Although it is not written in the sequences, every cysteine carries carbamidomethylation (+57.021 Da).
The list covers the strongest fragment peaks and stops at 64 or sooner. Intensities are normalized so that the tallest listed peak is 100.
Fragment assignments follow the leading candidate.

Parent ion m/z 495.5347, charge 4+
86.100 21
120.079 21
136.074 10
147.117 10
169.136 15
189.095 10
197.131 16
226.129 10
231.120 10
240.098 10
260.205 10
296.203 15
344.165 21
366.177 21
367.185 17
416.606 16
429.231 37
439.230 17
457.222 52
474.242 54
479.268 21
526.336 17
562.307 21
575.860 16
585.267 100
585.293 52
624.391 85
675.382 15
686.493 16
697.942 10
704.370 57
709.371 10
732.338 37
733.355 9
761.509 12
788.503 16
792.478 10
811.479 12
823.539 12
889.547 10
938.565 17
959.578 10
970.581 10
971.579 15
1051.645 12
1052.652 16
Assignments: y6 (686.493), y7 +H (823.539), y8 +D (938.565), y9 +L (1051.645), y9++ (526.336), y10++ +V (575.860), y11++ +P (624.391), b4 (457.222), b5 +Q (585.267), b6 +F (732.338), LDH internal (366.177), PVLDHL internal (675.382), immonium F (120.079)
Rank 1: GRNEQFPVLDHLLSIIK
How sure: confident, 99%
Elemental formula: C90H147N25O25; Monoisotopic mass: 1978.1000 Da; Mass error: +4.9 ppm; Share of listed intensity explained: 42%; Backbone bonds with an ion: 8 of 16; From protein: Small subunit processome component 20 homolog (UTP20, O75691); Protein positions: 489-505; Precursor neutral mass: 1978.110 Da; Order taken from the database: G1-E4, L12-K17

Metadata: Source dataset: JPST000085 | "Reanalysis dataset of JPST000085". Organism of origin: Homo sapiens. Conditions of this sample: strain: 585A1 induced pluripotent stem cell line; material: cells. The peptides result from digestion with trypsin. Instrument of acquisition: TripleTOF 5600.